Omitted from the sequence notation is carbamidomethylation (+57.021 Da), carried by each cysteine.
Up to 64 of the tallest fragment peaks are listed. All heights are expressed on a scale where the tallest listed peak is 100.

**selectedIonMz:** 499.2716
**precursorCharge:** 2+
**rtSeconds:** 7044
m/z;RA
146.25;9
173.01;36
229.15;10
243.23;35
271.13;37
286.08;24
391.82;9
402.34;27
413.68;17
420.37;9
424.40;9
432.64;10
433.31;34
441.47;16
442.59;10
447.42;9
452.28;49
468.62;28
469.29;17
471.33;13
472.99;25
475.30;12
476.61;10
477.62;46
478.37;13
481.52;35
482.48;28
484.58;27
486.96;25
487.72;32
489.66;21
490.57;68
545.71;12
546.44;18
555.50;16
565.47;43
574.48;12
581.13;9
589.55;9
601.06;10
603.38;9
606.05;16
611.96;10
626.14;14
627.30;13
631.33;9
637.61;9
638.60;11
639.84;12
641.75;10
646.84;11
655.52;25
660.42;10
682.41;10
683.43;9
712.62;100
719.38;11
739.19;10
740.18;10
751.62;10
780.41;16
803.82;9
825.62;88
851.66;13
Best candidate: (+43.01)-ELFLYAAK
Probability: 0.90
PTMs: carbamylation on the N-terminus; Precursor mass error: +0.6 ppm; Share of listed intensity explained: 40%; Backbone bonds with an ion: 6 of 7; Protein: TPR repeat-containing protein YpiA (ypiA, P54389); Taxon: Bacillus subtilis
Ions assigned: 173.01: b1+; 271.13: y3-H2O+; 286.08: b2+; 433.31: b3+; 452.28: y4+; 490.57: parent-H2O++; 546.44: b4+; 565.47: y5+; 712.62: y6+; 780.41: b6+; 825.62: y7+; 851.66: b7+

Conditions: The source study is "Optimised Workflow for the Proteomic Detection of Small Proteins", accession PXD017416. Species of origin: Bacillus subtilis subsp. subtilis str. 168. Experimental condition: strain: 168 trp+; material: cells; extract: Lys-C digest; method: LTQ Orbitrap Elite, CID. The fragments were produced by CID. Fragment tolerance: 0.5 m/z.